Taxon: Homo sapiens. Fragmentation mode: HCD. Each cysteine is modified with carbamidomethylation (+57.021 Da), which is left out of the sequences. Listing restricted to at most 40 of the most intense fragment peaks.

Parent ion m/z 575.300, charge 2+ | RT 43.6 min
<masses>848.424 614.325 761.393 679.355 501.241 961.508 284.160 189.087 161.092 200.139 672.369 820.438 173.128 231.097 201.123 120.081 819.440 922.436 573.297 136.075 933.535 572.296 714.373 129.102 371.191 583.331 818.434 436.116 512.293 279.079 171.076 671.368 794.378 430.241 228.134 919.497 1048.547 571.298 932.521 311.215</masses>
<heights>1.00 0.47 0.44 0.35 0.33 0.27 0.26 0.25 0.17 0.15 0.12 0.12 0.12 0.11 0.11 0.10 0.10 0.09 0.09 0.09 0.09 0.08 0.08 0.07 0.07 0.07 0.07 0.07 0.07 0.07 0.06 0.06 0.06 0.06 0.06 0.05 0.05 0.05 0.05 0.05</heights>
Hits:
  TSLSFLNRPD [0.99]
Formula: C50H80N14O17
Theoretical neutral mass: 1148.5826 Da
Backbone bonds with an ion: 7 of 9
Protein's organism: Homo sapiens
Measured neutral mass: 1148.585 Da
What each peak is: 848.424 [y7], 614.325 [y5], 761.393 [y6], 501.241 [y4], 961.508 [y8], 284.160 [b3-H2O], 189.087 [b2], 161.092 [a2], 200.139 [int LN-CO], 173.128 [int SL-CO], 231.097 [y2], 201.123 [int SL], 120.081 [imm F], 371.191 [b4-H2O], 171.076 [b2-H2O], 228.134 [int LN], 919.497 [b8], 1048.547 [y9]